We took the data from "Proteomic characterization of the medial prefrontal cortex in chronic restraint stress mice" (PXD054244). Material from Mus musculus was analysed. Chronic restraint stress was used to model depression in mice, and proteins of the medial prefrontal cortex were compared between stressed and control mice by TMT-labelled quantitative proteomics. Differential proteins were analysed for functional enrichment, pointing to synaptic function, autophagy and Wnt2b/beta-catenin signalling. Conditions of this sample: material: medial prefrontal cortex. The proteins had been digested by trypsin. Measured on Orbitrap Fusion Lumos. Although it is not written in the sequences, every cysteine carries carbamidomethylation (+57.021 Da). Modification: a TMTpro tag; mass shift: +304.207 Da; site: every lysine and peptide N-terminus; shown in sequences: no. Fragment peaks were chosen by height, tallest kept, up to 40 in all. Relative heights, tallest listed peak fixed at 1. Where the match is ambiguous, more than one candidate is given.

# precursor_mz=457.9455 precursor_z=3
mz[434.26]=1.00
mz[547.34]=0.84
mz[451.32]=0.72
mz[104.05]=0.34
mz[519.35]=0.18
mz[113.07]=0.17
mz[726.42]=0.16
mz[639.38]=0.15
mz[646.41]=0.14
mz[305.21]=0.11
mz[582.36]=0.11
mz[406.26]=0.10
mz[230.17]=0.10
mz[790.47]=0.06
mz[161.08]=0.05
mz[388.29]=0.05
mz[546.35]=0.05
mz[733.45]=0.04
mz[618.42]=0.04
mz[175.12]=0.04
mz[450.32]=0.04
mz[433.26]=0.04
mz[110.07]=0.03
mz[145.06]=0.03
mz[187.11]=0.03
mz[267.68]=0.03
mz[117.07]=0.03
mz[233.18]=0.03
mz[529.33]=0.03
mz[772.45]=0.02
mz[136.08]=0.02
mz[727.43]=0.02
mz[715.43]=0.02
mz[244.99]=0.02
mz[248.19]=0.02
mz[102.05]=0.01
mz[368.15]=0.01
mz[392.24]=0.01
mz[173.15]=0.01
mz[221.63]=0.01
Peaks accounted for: 451.32 y1 +K; 582.36 y2 +M; 639.38 y3 +G; 726.42 y4 +S; 434.26 b1 +E; 547.34 b2 +I; 646.41 b3 +V; 733.45 b4 +S; 790.47 b5 +G; 529.33 b2-H2O; 715.43 b4-H2O; 772.45 b5-H2O; 406.26 a1; 519.35 a2; 618.42 a3; 117.07 internal SG-CO; 145.06 internal SG; 187.11 internal VS; 102.05 imm(E); 104.05 imm(M); 305.21 intact tag
ID: EIVSGMK
Confidence: confident
Modified residues: only the fixed ones | Calculated monoisotopic mass: 1370.8089 Da | Precursor error: +4.2 ppm | Share of listed intensity explained: 85% | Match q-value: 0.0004 | Protein match: Rho GDP-dissociation inhibitor 1 (Arhgdia, Q99PT1) | Position in protein: 121-127 | Precursor neutral mass: 1370.815 Da | Order not shown by the fragments: none